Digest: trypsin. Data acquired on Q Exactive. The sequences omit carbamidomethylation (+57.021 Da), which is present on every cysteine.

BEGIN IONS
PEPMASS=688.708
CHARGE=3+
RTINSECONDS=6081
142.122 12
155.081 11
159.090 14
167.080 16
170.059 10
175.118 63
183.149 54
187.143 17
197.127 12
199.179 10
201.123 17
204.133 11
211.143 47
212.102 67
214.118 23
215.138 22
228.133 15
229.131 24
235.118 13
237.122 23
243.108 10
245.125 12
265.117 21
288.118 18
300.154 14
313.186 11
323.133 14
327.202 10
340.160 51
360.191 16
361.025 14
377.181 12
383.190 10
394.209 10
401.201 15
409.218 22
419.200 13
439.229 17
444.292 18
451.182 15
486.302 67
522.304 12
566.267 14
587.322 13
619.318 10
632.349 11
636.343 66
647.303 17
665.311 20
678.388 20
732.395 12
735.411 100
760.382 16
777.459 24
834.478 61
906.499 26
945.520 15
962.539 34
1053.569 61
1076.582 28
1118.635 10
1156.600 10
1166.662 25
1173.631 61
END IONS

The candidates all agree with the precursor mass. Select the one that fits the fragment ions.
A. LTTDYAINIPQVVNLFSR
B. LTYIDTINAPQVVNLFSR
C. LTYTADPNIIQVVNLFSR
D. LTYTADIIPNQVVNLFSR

Select D (LTYTADIIPNQVVNLFSR).

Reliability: confident, 99%
What each peak is:
735.411 → y6
212.102 → internal-PN
636.343 → y5
175.118 → y1
1173.631 → y10
834.478 → y7
183.149 → internal-IP-CO
340.160 → internal-PNQ
211.143 → internal-IP
962.539 → y8
1076.582 → y9
214.118 → internal-VN
237.122 → internal-TY-CO
215.138 → b2
409.218 → y3
265.117 → internal-TY
665.311 → b6
288.118 → internal-TAD
439.229 → internal-PNQV
187.143 → a2
647.303 → b6-H2O
360.191 → b3-H2O
760.382 → b7-H2O
451.182 → internal-YTAD
401.201 → internal-TADI
228.133 → internal-QV
945.520 → y8-NH3
300.154 → internal-ADI
587.322 → y10++
245.125 → y2-NH3
522.304 → y4
197.127 → b2-H2O
313.186 → internal-VVN
327.202 → internal-QVV
1156.600 → y10-NH3
243.108 → internal-NQ
619.318 → y5-NH3